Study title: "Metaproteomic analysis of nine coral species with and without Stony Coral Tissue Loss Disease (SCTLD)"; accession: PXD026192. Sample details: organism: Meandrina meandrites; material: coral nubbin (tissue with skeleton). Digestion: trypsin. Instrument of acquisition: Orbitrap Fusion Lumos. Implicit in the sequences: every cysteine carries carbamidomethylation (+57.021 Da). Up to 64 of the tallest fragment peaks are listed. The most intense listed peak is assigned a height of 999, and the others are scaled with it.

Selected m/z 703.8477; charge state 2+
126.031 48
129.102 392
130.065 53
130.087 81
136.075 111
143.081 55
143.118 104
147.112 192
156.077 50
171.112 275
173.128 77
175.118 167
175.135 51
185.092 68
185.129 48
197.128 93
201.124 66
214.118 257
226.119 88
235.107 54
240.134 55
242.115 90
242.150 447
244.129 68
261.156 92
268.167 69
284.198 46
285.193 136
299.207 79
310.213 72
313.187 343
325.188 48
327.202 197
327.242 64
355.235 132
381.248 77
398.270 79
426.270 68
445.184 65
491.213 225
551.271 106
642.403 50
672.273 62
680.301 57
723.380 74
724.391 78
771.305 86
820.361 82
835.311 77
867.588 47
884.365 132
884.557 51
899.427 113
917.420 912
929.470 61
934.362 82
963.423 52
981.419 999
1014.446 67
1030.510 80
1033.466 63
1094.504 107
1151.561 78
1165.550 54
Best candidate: unassigned
Measured neutral mass: 1405.681 Da